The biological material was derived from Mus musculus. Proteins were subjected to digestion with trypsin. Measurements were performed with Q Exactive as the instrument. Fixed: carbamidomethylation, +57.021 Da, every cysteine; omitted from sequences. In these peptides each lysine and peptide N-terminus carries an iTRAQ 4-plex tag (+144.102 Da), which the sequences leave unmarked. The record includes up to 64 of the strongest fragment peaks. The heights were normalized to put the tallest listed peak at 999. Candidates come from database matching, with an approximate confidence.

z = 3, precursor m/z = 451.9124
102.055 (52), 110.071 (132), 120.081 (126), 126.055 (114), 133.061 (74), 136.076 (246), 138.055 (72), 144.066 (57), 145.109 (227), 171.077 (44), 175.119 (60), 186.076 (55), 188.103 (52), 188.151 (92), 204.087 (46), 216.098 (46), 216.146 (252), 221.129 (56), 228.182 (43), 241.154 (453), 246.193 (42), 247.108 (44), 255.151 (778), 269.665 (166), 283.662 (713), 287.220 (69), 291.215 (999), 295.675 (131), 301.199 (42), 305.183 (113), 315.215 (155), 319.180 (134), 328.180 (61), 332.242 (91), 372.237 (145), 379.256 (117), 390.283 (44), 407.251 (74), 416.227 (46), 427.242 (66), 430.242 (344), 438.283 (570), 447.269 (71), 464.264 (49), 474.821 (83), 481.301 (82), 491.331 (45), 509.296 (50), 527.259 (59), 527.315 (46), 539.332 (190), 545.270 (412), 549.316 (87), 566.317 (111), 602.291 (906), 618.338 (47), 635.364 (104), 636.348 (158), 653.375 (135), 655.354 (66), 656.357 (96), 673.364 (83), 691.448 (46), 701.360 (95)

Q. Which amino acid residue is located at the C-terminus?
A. Lysine, K.

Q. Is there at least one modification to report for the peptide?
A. No, none.

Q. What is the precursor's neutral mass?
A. Subtract 1.00728 from the m/z and multiply the result by 3: 1352.715 Da.

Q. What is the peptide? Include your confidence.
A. AVDDGVNTFK
Probability correct: 0.99
Other possibilities: n/a

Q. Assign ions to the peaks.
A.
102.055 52 unassigned
110.071 132 unassigned
120.081 126 imm(F)
126.055 114 unassigned
133.061 74 unassigned
136.076 246 unassigned
138.055 72 unassigned
144.066 57 unassigned
145.109 227 cleaved tag
171.077 44 unassigned
175.119 60 unassigned
186.076 55 unassigned
188.103 52 internal-NT-CO
188.151 92 a1
204.087 46 unassigned
216.098 46 internal-NT
216.146 252 b1
221.129 56 unassigned
228.182 43 unassigned
241.154 453 unassigned
246.193 42 unassigned
247.108 44 unassigned
255.151 778 unassigned
269.665 166 unassigned
283.662 713 unassigned
287.220 69 a2
291.215 999 y1
295.675 131 unassigned
301.199 42 unassigned
305.183 113 unassigned
315.215 155 b2
319.180 134 unassigned
328.180 61 unassigned
332.242 91 unassigned
372.237 145 unassigned
379.256 117 unassigned
390.283 44 unassigned
407.251 74 unassigned
416.227 46 unassigned
427.242 66 unassigned
430.242 344 b3
438.283 570 y2
447.269 71 unassigned
464.264 49 unassigned
474.821 83 unassigned
481.301 82 unassigned
491.331 45 unassigned
509.296 50 unassigned
527.259 59 b4-H2O
527.315 46 unassigned
539.332 190 y3
545.270 412 b4
549.316 87 unassigned
566.317 111 unassigned
602.291 906 b5
618.338 47 unassigned
635.364 104 y4-H2O
636.348 158 y4-NH3
653.375 135 y4
655.354 66 unassigned
656.357 96 unassigned
673.364 83 a6
691.448 46 unassigned
701.360 95 b6

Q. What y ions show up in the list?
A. y1, y2, y3 and y4.

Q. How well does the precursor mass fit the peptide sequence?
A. Taking 451.9133 as the calculated m/z, the error equals -1.9 ppm.